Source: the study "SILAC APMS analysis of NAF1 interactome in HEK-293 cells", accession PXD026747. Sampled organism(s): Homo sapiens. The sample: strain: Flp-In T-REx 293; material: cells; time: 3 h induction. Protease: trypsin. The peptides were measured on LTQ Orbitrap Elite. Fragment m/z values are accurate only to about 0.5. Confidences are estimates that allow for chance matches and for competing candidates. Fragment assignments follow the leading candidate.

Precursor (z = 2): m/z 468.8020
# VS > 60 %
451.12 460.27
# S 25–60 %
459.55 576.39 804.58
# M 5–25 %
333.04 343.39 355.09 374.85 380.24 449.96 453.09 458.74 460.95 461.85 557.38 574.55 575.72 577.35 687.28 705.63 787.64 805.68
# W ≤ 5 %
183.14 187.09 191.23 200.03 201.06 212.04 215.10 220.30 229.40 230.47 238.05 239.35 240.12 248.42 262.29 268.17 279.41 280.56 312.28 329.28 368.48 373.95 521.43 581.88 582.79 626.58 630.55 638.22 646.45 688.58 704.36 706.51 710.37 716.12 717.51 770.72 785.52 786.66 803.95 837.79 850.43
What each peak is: 215.10 = b2-NH3+ | 262.29 = y2-NH3+ | 343.39 = b3-H2O+ | 380.24 = y3+ | 460.27 = precursor-H2O++ | 557.38 = b5+ | 576.39 = y5+ | 577.35 = y5+ isotope | 705.63 = y6+ | 706.51 = y6+ isotope | 804.58 = y7+ | 805.68 = y7+ isotope
Proposed sequence: K[Label:2H(4)]VEPVTQK[Label:2H(4)], near certain
Formula: C41H65[2H]8N11O13; Precursor error: +0.3 ppm; Explained intensity: 39%; Cleavages seen: 4 of 7; Protein: Band 4.1-like protein 2 (EPB41L2, O43491); Position in protein: 725-732; Organism: Homo sapiens; Measured neutral mass: 935.589 Da; Stretches of unproven order: P4-V5, T6-K8